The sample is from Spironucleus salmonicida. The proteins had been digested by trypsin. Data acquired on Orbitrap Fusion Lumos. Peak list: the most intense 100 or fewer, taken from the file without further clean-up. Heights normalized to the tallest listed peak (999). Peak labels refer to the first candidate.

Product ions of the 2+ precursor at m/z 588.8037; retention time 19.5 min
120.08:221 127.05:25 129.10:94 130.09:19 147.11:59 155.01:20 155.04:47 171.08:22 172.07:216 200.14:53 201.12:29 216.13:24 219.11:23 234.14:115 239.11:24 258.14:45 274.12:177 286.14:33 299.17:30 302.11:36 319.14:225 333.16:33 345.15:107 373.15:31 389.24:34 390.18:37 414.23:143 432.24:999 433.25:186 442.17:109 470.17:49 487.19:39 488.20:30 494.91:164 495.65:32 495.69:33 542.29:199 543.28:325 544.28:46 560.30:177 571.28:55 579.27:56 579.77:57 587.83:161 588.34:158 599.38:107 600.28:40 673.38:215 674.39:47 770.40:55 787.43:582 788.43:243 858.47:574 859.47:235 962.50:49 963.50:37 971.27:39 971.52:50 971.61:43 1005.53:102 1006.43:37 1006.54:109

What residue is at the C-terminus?
K, that is, lysine.

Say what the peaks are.
147.11 y1 +K, 234.14 y2 +S, 432.24 y4 +PT, 560.30 y5 +Q, 673.38 y6 +I, 787.43 y7 +N, 858.47 y8 +A, 1005.53 y9 +F, 172.07 b2 +GN, 319.14 b3 +F, 390.18 b4 +A, 129.10 y1-18, 130.09 y1-17, 216.13 y2-18, 414.23 y4-18, 542.29 y5-18, 543.28 y5-17, 770.40 y7-17, 155.04 b2-17, 302.11 b3-17, 373.15 b4-17, 487.19 b5-17, 600.28 b6-17, 219.11 int. FA, 286.14 int. PTS, 299.17 int. ANI, 333.16 int. NFA, 120.08 Imm-F, 433.25 y4 isotope, 544.28 y5-17 isotope, 674.39 y6 isotope, 788.43 y7 isotope, 859.47 y8 isotope, 1006.54 y9 isotope

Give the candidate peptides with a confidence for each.
GNFANIQPTSK [0.99]

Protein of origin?
Adaptin (SS50377_13539, V6LPB8), residues 692 to 702.

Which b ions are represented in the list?
b2, b3 and b4.